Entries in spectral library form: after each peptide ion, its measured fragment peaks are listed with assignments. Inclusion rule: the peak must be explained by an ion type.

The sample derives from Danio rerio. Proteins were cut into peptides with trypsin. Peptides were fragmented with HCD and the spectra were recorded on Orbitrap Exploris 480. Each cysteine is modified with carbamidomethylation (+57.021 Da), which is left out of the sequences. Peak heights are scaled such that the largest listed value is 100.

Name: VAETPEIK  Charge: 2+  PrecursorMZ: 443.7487
129.102:25.4 <y1-H2O+>
143.118:89.6 <a2+>
147.113:17.2 <y1+>
171.113:55.2 <b2+>
201.087:13.2 <int. AE>
227.103:29.3 <int. PE>
243.135:8.6 <int. EI>
260.197:33.0 <y2+>
328.152:8.3 <int. ETP>
340.188:17.3 <int. PEI>
457.192:8.0 <int. ETPE>
486.292:84.1 <y4+>
587.340:46.5 <y5+>
698.375:23.6 <y6-H2O+>
716.382:68.1 <y6+>
769.412:14.1 <y7-H2O+>
787.419:100.0 <y7+>
How sure: near certain, 99%

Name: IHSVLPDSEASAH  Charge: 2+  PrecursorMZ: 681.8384
110.071:48.9 <imm. H>
156.077:61.2 <y1+>
223.155:25.1 <a2+>
225.099:19.1 <int. HS>
227.115:15.3 <y2+>
251.151:100.0 <b2+>
320.172:17.0 <b3-H2O+>
338.183:27.6 <b3+>
385.184:15.1 <y4+>
419.242:21.2 <b4-H2O+>
437.251:23.1 <b4+>
500.200:13.4 <int. PDSEA>
550.335:14.9 <b5+>
601.262:17.1 <y6+>
616.286:16.2 <y12-H2O++>
625.292:26.0 <y12++>
672.828:14.2 <p-H2O++>
813.339:83.3 <y8+>
926.423:27.7 <y9+>
1025.495:20.1 <y10+>
1094.509:13.7 <y11-H2O+>
1112.521:71.8 <y11+>
How sure: near certain, 99%